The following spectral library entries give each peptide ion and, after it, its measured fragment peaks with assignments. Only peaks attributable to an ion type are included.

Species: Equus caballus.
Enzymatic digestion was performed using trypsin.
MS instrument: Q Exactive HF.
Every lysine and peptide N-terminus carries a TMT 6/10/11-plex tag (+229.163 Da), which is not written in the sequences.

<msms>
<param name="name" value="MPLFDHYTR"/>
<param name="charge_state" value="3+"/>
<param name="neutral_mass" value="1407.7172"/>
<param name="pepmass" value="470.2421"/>
<productMz>110.072 120.081 136.076 158.092 175.119 183.149 211.144 225.098 230.170 237.123 253.093 259.140 265.118 273.134 276.166 288.648 301.129 333.215 346.161 361.210 400.161 416.156 422.203 439.229 458.263 473.239 543.352 559.261 571.347 576.288 691.315 718.416 820.373 833.442 838.384 951.467</productMz>
<intensity>100 95 16 7 29 10 6 5 60 4 14 7 4 7 17 18 10 18 3 91 5 4 4 43 15 3 16 4 38 40 17 3 3 13 11 3</intensity>
<ann>"immonium H" "immonium F" "immonium Y" "y1-NH3" "y1" "int. PL-CO" "int. PL" "int. DH-CO" "tag ion" "int. YT-CO" "int. DH" "y2-NH3" "int. YT" "int. HY-CO" "y2" "y4 2+" "int. HY" "a1" "y5 2+" "b1" "int. FDH" "int. DHY" "y3-NH3" "y3" "b2" "int. PLFD" "a3" "y4-NH3" "b3" "y4" "y5" "b4" "y6-H2O" "b5" "y6" "y7"</ann>
</msms>
Chance of being right: 0.99

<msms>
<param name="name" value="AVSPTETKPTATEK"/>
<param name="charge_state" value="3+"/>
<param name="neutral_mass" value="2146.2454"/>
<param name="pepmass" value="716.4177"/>
<productMz>230.170 273.212 301.207 372.280 376.275 400.275 459.311 487.308 505.318 606.366 616.884 636.882 667.407 677.402 685.408 710.419 731.930 778.451 786.454 814.450 830.980 874.495 875.502 886.495 915.500 924.030</productMz>
<intensity>100 12 31 10 57 26 6 22 6 8 5 27 10 7 4 8 3 7 5 7 17 17 58 4 4 7</intensity>
<ann>"tag ion" "a1" "b1" "a2" "y1" "b2" "a3" "b3" "y2" "y3" "y7 2+" "b8 2+" "y8 2+" "y4" "b5" "parent-H2O 3+" "y9 2+" "y5" "a6" "b6" "y11 2+" "y12 2+" "y6" "b13 2+" "b7" "y13 2+"</ann>
</msms>
Chance of being right: 0.99

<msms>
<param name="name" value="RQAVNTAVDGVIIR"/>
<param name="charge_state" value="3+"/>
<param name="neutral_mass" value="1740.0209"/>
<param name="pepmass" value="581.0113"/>
<productMz>112.087 158.092 175.119 193.639 199.180 227.175 230.170 249.155 257.669 270.181 271.176 272.124 279.189 288.203 293.187 384.260 385.208 386.272 399.742 401.287 441.262 450.266 485.785 497.303 535.319 540.346 557.377 568.340 585.367 592.832 621.343 656.442 667.409 672.403 684.434 771.473 781.451 798.478 842.509 942.569 943.559 970.562 1057.601</productMz>
<intensity>11 18 91 7 10 7 38 7 7 9 24 26 24 10 13 10 7 9 41 13 18 26 29 24 8 8 100 42 8 32 32 7 23 49 8 32 13 12 18 7 12 9 9</intensity>
<ann>"immonium R-NH3" "y1-NH3" "y1" "b1 2+" "int. II-CO" "int. II" "tag ion" "b2-NH3 2+" "b2 2+" "int. GVI" "y2-NH3" "int. VDG" "y5 2+" "y2" "b3 2+" "y3-NH3" "int. DGVI" "b1" "b5 2+" "y3" "b6-H2O 2+" "b6 2+" "b7 2+" "b2-NH3" "b8 2+" "y5-NH3" "y5" "b3-NH3" "b3" "b9 2+" "b10 2+" "a4" "b4-NH3" "y6" "b4" "y7" "b5-NH3" "b5" "y8" "a7" "y9" "b7" "y10"</ann>
</msms>
Chance of being right: 0.99

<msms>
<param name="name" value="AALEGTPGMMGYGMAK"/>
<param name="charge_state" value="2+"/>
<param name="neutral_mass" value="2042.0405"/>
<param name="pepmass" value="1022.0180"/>
<productMz>136.076 155.081 230.170 273.212 286.122 301.207 344.249 372.244 376.275 447.312 457.333 485.328 578.353 586.376 614.371 635.374 671.392 744.445 754.428 772.440 798.438 855.459 926.514 986.500 1013.023 1029.561 1057.555 1117.537 1174.562 1188.597 1245.616 1271.615 1372.662 1408.677 1429.683 1465.701 1558.726 1596.742 1671.812 1742.851</productMz>
<intensity>4 4 100 24 6 50 15 68 50 29 13 39 10 10 47 32 34 30 7 48 12 30 10 17 5 4 10 4 6 5 5 58 5 4 15 4 7 3 4 4</intensity>
<ann>"immonium Y" "int. PG" "tag ion" "a1" "int. PGM" "b1" "a2" "b2" "y1" "y2" "a3" "b3" "y3" "a4" "b4" "y4" "b5" "a6" "b6-H2O" "b6" "y5" "y6" "b8" "y7" "parent-H2O 2+" "a9" "b9" "y8" "y9" "b10" "b11" "y10" "y11" "b12" "y12" "b13" "y13" "b14" "y14" "y15"</ann>
</msms>
Chance of being right: 0.99